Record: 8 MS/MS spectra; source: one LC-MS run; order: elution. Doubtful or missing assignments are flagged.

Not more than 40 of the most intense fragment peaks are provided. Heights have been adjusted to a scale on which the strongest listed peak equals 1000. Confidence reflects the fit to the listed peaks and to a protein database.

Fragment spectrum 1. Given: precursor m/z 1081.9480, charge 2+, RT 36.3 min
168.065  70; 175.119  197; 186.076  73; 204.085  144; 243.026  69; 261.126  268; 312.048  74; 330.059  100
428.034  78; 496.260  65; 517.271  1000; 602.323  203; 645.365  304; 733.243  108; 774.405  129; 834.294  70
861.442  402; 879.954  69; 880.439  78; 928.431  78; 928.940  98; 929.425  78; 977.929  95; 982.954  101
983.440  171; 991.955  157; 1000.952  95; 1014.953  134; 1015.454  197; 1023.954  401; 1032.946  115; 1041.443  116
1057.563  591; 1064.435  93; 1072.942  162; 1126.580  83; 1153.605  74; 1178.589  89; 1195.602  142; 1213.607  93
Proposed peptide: EM[Oxidation]SGSNETSS[Phospho]PVSEKPSASR
ID confidence: fairly high
Fragment assignments:
168.065  70 = ?; 175.119  197 = y1; 186.076  73 = ?; 204.085  144 = ?; 243.026  69 = ?; 261.126  268 = ?; 312.048  74 = ?; 330.059  100 = ?
428.034  78 = ?; 496.260  65 = ?; 517.271  1000 = y5; 602.323  203 = ?; 645.365  304 = y6; 733.243  108 = b7-H2O; 774.405  129 = y7; 834.294  70 = b8-H2O
861.442  402 = y8; 879.954  69 = ?; 880.439  78 = ?; 928.431  78 = ?; 928.940  98 = ?; 929.425  78 = ?; 977.929  95 = ?; 982.954  101 = ?
983.440  171 = ?; 991.955  157 = ?; 1000.952  95 = ?; 1014.953  134 = ?; 1015.454  197 = ?; 1023.954  401 = ?; 1032.946  115 = ?; 1041.443  116 = ?
1057.563  591 = y10; 1064.435  93 = ?; 1072.942  162 = precursor-H2O^2+; 1126.580  83 = y11-H3PO4; 1153.605  74 = ?; 1178.589  89 = ?; 1195.602  142 = ?; 1213.607  93 = y12-H3PO4

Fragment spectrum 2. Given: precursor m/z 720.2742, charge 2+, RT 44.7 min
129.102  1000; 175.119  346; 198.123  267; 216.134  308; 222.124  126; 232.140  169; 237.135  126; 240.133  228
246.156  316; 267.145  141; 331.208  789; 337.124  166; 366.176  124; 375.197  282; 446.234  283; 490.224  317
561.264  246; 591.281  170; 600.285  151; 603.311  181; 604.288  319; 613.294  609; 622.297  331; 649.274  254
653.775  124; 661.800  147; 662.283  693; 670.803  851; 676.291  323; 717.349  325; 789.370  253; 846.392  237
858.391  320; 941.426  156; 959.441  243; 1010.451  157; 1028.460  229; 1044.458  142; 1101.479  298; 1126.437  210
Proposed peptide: KSS[Phospho]TS[Phospho]IDDDVGR
ID confidence: fairly high
Fragment assignments:
129.102  1000 = ?; 175.119  346 = y1; 198.123  267 = b2-H2O; 216.134  308 = b2; 222.124  126 = ?; 232.140  169 = y2; 237.135  126 = ?; 240.133  228 = ?
246.156  316 = ?; 267.145  141 = ?; 331.208  789 = y3; 337.124  166 = ?; 366.176  124 = ?; 375.197  282 = ?; 446.234  283 = y4; 490.224  317 = ?
561.264  246 = y5; 591.281  170 = ?; 600.285  151 = ?; 603.311  181 = ?; 604.288  319 = ?; 613.294  609 = ?; 622.297  331 = ?; 649.274  254 = ?
653.775  124 = ?; 661.800  147 = ?; 662.283  693 = ?; 670.803  851 = ?; 676.291  323 = y6; 717.349  325 = ?; 789.370  253 = y7; 846.392  237 = ?
858.391  320 = y8-H3PO4; 941.426  156 = ?; 959.441  243 = y9-H3PO4; 1010.451  157 = ?; 1028.460  229 = ?; 1044.458  142 = ?; 1101.479  298 = ?; 1126.437  210 = y10-H3PO4

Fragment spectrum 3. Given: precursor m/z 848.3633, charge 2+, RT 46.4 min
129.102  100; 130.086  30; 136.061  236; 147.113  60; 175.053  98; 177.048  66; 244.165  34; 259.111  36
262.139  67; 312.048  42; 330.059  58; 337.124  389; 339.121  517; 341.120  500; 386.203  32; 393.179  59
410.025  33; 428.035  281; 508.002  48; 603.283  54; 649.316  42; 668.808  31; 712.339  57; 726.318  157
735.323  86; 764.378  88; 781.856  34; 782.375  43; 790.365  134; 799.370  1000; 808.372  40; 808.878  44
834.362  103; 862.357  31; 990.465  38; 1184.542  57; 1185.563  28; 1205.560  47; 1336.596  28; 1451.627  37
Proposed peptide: SSGS[Phospho]LGHRPSQEMDK
ID confidence: fairly high
Alternative assignments: S[Phospho]SGSLGHRPSQEMDK [very low]
The peaks do not settle the modification site.
Fragment assignments, assuming the first:
129.102  100 = y1-H2O; 130.086  30 = y1-NH3; 136.061  236 = ?; 147.113  60 = y1; 175.053  98 = ?; 177.048  66 = ?; 244.165  34 = ?; 259.111  36 = ?
262.139  67 = y2; 312.048  42 = ?; 330.059  58 = ?; 337.124  389 = ?; 339.121  517 = ?; 341.120  500 = ?; 386.203  32 = ?; 393.179  59 = y3
410.025  33 = ?; 428.035  281 = ?; 508.002  48 = ?; 603.283  54 = b12-H3PO4^2+; 649.316  42 = y11^2+; 668.808  31 = b13-H3PO4^2+; 712.339  57 = y13-H3PO4^2+; 726.318  157 = b14-H3PO4^2+
735.323  86 = ?; 764.378  88 = b8-H3PO4; 781.856  34 = ?; 782.375  43 = ?; 790.365  134 = ?; 799.370  1000 = precursor-H3PO4^2+; 808.372  40 = ?; 808.878  44 = ?
834.362  103 = y7; 862.357  31 = b8; 990.465  38 = y8; 1184.542  57 = y10; 1185.563  28 = ?; 1205.560  47 = b12-H3PO4; 1336.596  28 = b13-H3PO4; 1451.627  37 = b14-H3PO4

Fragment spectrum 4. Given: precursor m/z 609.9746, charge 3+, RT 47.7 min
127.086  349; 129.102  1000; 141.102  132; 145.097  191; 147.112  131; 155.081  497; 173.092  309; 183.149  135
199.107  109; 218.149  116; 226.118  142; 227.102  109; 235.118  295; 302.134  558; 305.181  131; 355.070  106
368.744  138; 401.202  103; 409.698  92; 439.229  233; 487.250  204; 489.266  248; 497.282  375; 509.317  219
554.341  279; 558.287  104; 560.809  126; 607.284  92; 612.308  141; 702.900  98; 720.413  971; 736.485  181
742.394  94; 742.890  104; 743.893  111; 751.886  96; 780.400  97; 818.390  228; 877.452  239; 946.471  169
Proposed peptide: EPAPTTPKEPELT[Phospho]IPK
ID confidence: fairly high
Fragment assignments:
127.086  349 = ?; 129.102  1000 = y1-H2O; 141.102  132 = ?; 145.097  191 = ?; 147.112  131 = y1; 155.081  497 = ?; 173.092  309 = ?; 183.149  135 = ?
199.107  109 = a2; 218.149  116 = ?; 226.118  142 = ?; 227.102  109 = b2; 235.118  295 = ?; 302.134  558 = ?; 305.181  131 = ?; 355.070  106 = ?
368.744  138 = ?; 401.202  103 = ?; 409.698  92 = ?; 439.229  233 = y7^2+; 487.250  204 = ?; 489.266  248 = ?; 497.282  375 = ?; 509.317  219 = ?
554.341  279 = ?; 558.287  104 = ?; 560.809  126 = ?; 607.284  92 = ?; 612.308  141 = ?; 702.900  98 = ?; 720.413  971 = ?; 736.485  181 = ?
742.394  94 = ?; 742.890  104 = ?; 743.893  111 = b14-H3PO4^2+; 751.886  96 = ?; 780.400  97 = y6; 818.390  228 = ?; 877.452  239 = y7; 946.471  169 = ?

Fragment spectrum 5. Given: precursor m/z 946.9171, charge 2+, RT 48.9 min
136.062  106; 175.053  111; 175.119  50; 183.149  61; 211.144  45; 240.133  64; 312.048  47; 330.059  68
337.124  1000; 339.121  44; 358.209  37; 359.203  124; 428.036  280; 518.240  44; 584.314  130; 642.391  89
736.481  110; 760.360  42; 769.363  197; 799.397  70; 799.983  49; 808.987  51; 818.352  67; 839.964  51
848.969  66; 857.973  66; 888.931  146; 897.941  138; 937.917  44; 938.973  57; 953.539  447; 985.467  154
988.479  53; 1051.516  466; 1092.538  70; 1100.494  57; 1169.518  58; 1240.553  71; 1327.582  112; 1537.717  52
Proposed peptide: EKPLSAS[Phospho]DGEGGTPQPSR
ID confidence: medium
Alternative assignments: EKPLS[Phospho]ASDGEGGTPQPSR [very low]
The peaks do not settle the modification site.
Fragment assignments, assuming the first:
136.062  106 = ?; 175.053  111 = ?; 175.119  50 = y1; 183.149  61 = ?; 211.144  45 = ?; 240.133  64 = b2-H2O; 312.048  47 = ?; 330.059  68 = ?
337.124  1000 = ?; 339.121  44 = ?; 358.209  37 = ?; 359.203  124 = y3; 428.036  280 = ?; 518.240  44 = ?; 584.314  130 = y5; 642.391  89 = ?
736.481  110 = ?; 760.360  42 = ?; 769.363  197 = y16-H3PO4^2+; 799.397  70 = y8; 799.983  49 = ?; 808.987  51 = ?; 818.352  67 = y16^2+; 839.964  51 = ?
848.969  66 = ?; 857.973  66 = ?; 888.931  146 = ?; 897.941  138 = precursor-H3PO4^2+; 937.917  44 = precursor-H2O^2+; 938.973  57 = ?; 953.539  447 = ?; 985.467  154 = y10
988.479  53 = ?; 1051.516  466 = ?; 1092.538  70 = ?; 1100.494  57 = y11; 1169.518  58 = y12-H3PO4; 1240.553  71 = y13-H3PO4; 1327.582  112 = y14-H3PO4; 1537.717  52 = y16-H3PO4

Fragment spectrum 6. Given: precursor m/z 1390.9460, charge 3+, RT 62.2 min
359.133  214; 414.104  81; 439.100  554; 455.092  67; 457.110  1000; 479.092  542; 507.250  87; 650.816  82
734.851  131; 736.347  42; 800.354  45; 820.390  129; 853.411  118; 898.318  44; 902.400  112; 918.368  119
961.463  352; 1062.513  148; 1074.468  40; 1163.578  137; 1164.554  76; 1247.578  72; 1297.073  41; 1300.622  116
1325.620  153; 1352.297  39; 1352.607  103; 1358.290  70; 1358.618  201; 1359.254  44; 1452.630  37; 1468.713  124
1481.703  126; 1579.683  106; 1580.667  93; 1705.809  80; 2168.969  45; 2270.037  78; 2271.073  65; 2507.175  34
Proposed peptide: T[Phospho]QSEESRPQSLQQPATSTTETPAS[Phospho]PAHTTPQTQSTSGR
ID confidence: low
Alternative assignments: TQS[Phospho]EESRPQSLQQPATSTTETPAS[Phospho]PAHTTPQTQSTSGR [very low]; TQSEES[Phospho]RPQSLQQPATSTTETPAS[Phospho]PAHTTPQTQSTSGR [very low]
The peaks do not settle the modification site.
Fragment assignments, assuming the first:
359.133  214 = ?; 414.104  81 = ?; 439.100  554 = ?; 455.092  67 = ?; 457.110  1000 = ?; 479.092  542 = ?; 507.250  87 = y5; 650.816  82 = y12^2+
734.851  131 = y14^2+; 736.347  42 = y7; 800.354  45 = b7-H3PO4; 820.390  129 = ?; 853.411  118 = y17-H3PO4^2+; 898.318  44 = b7; 902.400  112 = y17^2+; 918.368  119 = ?
961.463  352 = y9; 1062.513  148 = y10; 1074.468  40 = ?; 1163.578  137 = y11; 1164.554  76 = ?; 1247.578  72 = y25-H3PO4^2+; 1297.073  41 = ?; 1300.622  116 = y12
1325.620  153 = ?; 1352.297  39 = ?; 1352.607  103 = ?; 1358.290  70 = precursor-H3PO4^3+; 1358.618  201 = precursor-H3PO4^3+ M+1; 1359.254  44 = ?; 1452.630  37 = ?; 1468.713  124 = y14
1481.703  126 = b13-H3PO4; 1579.683  106 = b13; 1580.667  93 = ?; 1705.809  80 = y17-H3PO4; 2168.969  45 = b20-H3PO4; 2270.037  78 = b21-H3PO4; 2271.073  65 = ?; 2507.175  34 = ?

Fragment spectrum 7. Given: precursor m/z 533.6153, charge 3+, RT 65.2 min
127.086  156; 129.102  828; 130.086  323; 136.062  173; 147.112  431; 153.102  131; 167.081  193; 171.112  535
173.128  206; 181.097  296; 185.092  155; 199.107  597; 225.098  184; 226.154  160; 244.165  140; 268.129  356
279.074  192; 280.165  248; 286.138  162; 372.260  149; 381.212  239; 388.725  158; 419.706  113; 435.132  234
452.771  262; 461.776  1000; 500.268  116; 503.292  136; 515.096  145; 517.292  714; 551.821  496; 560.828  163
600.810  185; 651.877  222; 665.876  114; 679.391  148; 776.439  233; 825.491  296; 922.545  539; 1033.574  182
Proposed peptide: TPSLPT[Phospho]PPAREPKK
ID confidence: high
Fragment assignments:
127.086  156 = ?; 129.102  828 = y1-H2O; 130.086  323 = y1-NH3; 136.062  173 = ?; 147.112  431 = y1; 153.102  131 = ?; 167.081  193 = internal PS-H2O; 171.112  535 = a2
173.128  206 = ?; 181.097  296 = b2-H2O; 185.092  155 = internal PS; 199.107  597 = b2; 225.098  184 = ?; 226.154  160 = internal PK; 244.165  140 = ?; 268.129  356 = b3-H2O
279.074  192 = internal PT[Phospho]; 280.165  248 = ?; 286.138  162 = b3; 372.260  149 = y3; 381.212  239 = b4-H2O; 388.725  158 = ?; 419.706  113 = ?; 435.132  234 = ?
452.771  262 = y8-H2O^2+; 461.776  1000 = y8^2+; 500.268  116 = ?; 503.292  136 = y9-H3PO4^2+; 515.096  145 = ?; 517.292  714 = ?; 551.821  496 = y10-H3PO4^2+; 560.828  163 = ?
600.810  185 = y10^2+; 651.877  222 = y12-H3PO4^2+; 665.876  114 = ?; 679.391  148 = internal PAREPK; 776.439  233 = ?; 825.491  296 = y7; 922.545  539 = y8; 1033.574  182 = ?

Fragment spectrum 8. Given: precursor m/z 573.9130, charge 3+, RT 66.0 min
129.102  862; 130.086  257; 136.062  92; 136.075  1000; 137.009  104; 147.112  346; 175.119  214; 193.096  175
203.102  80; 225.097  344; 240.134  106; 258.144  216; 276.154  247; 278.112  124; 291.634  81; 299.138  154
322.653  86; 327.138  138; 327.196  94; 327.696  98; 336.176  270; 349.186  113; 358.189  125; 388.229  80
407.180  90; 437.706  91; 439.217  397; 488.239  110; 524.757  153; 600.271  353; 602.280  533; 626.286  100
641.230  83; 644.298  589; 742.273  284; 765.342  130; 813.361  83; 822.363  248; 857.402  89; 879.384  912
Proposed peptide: TTRTS[Phospho]DVGGYYYEK
ID confidence: low
Alternative assignments: TTRT[Phospho]SDVGGYYYEK [very low]; TT[Phospho]RTSDVGGYYYEK [very low]; T[Phospho]TRTSDVGGYYYEK [very low]
The peaks do not settle the modification site.
Fragment assignments, assuming the first:
129.102  862 = y1-H2O; 130.086  257 = y1-NH3; 136.062  92 = ?; 136.075  1000 = Y immonium; 137.009  104 = ?; 147.112  346 = y1; 175.119  214 = ?; 193.096  175 = ?
203.102  80 = b2; 225.097  344 = ?; 240.134  106 = ?; 258.144  216 = y2-H2O; 276.154  247 = y2; 278.112  124 = internal GGY; 291.634  81 = ?; 299.138  154 = ?
322.653  86 = b6-H3PO4^2+; 327.138  138 = ?; 327.196  94 = ?; 327.696  98 = ?; 336.176  270 = ?; 349.186  113 = ?; 358.189  125 = ?; 388.229  80 = ?
407.180  90 = ?; 437.706  91 = ?; 439.217  397 = y3; 488.239  110 = ?; 524.757  153 = ?; 600.271  353 = ?; 602.280  533 = y4; 626.286  100 = ?
641.230  83 = ?; 644.298  589 = b6-H3PO4; 742.273  284 = b6; 765.342  130 = y5; 813.361  83 = ?; 822.363  248 = y6; 857.402  89 = b9-H3PO4; 879.384  912 = y7

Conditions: The study covers Macaca mulatta and Rattus norvegicus. Sample details: material: dorsolateral prefrontal cortex; time: 25.3 years of age; age group: aged; extract: heat-stable fraction, TiO2 phosphopeptide enrichment. Proteolysis: trypsin. Instrument = Q Exactive.